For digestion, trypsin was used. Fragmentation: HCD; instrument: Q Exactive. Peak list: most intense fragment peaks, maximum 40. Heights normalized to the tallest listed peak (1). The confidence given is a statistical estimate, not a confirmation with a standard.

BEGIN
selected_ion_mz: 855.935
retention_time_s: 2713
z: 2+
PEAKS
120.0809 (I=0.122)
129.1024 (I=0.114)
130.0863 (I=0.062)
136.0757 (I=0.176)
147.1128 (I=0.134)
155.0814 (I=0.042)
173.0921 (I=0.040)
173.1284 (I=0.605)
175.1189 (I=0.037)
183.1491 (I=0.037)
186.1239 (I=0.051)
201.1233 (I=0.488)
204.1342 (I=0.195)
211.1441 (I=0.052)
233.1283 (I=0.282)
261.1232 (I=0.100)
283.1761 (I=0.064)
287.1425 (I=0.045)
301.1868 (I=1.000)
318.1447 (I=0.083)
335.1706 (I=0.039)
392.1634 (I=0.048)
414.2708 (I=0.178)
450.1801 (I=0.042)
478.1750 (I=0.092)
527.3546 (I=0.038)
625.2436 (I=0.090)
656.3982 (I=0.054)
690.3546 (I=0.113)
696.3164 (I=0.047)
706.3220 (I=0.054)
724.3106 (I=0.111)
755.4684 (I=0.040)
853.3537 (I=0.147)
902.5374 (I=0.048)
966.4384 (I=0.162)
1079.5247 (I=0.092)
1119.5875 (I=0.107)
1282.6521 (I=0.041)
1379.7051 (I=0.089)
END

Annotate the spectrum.
- 120.0809: imm(F)
- 129.1024: y1-H2O
- 130.0863: y1-NH3
- 136.0757: imm(Y)
- 147.1128: y1
- 155.0814: int PG
- 173.1284: a2
- 183.1491: int LP-CO
- 186.1239: y2-H2O
- 201.1233: b2
- 204.1342: y2
- 211.1441: int LP
- 233.1283: int PY-CO
- 261.1232: int PY
- 283.1761: y3-H2O
- 301.1868: y3
- 318.1447: int PYG
- 392.1634: int MPY
- 414.2708: y4
- 478.1750: int PYGC[Carbamidomethyl]
- 527.3546: y5
- 625.2436: int PYGC[Carbamidomethyl]F
- 656.3982: y6
- 690.3546: y12^2+
- 724.3106: int PYGC[Carbamidomethyl]FV
- 755.4684: y7
- 902.5374: y8
- 1119.5875: y10
- 1282.6521: y11
- 1379.7051: y12

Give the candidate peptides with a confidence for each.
{"SIMPYGC[Carbamidomethyl]FVEILPGK": "99%"}

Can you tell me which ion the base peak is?
m/z 301.1868 is assigned as y3, that is, the last 3 residues (PGK), charge 1+.

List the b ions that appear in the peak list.
b2.

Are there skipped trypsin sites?
There are none.

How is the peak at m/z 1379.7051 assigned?
m/z 1379.7051 = y12; the last 12 residues (PYGCFVEILPGK), charge 1+.